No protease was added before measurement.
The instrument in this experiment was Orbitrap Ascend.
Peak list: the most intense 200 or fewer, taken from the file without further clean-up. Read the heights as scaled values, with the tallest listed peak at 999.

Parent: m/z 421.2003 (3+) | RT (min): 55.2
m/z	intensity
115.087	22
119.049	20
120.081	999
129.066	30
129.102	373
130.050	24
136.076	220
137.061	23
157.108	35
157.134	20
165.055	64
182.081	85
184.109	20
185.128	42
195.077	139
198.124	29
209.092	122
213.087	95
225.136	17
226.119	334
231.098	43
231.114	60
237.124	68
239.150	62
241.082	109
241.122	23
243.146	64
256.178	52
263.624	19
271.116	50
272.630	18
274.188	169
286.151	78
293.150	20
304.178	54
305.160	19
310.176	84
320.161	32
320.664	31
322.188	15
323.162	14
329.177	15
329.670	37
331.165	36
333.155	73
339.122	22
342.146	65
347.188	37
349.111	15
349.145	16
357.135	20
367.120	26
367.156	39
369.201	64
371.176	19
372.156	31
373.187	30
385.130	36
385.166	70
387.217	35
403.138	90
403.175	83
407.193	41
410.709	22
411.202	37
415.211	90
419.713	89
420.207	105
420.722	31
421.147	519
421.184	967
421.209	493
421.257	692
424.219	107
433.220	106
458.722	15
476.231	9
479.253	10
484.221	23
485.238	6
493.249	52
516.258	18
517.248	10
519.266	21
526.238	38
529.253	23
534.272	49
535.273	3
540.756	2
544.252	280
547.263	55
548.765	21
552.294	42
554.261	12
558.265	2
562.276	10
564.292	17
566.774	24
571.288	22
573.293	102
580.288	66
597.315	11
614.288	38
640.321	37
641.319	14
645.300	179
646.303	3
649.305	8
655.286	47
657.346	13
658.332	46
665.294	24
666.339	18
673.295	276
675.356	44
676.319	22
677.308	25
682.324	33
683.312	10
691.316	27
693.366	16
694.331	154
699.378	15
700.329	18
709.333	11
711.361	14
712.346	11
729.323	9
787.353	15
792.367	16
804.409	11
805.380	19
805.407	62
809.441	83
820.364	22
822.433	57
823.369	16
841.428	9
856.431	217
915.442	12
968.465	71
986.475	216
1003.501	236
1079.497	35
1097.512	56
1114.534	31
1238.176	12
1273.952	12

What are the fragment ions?
y1 +Y: 182.081
y2 +K: 310.176
y3 +N: 424.219
y4 +F: 571.288
y4^2+: 286.151
y5 +E: 700.329
y6 +R: 856.431
y7 +F: 1003.501
y8^2+ +E: 566.774
b8^2+: 540.756
y2-NH3: 293.150
y3-NH3: 407.193
y4-NH3: 554.261
y5-H2O: 682.324
y7-NH3: 986.475
y7-H2O^2+: 493.249
y8-H2O: 1114.534
y8-NH3^2+: 558.265
b2-H2O: 241.082
b4-H2O: 544.252
b4-H2O^2+: 272.630
b5-H2O: 673.295
b6-H2O: 820.364
a2: 231.098
NK internal: 243.146
FR internal: 304.178
EFR-H2O internal: 415.211
EFR internal: 433.220
REFN internal: 547.263
FREF internal: 580.288
immonium F: 120.081
immonium Y: 136.076

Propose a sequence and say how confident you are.
EEFREFNKY - 99%

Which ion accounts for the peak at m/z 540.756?
The peak at m/z 540.756 is assigned to b8^2+, which represents the first 8 residues (EEFREFNK), charge 2+.

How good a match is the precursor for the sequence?
Using the theoretical m/z of 421.1998, one obtains an error of +1.2 ppm.

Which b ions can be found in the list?
b8.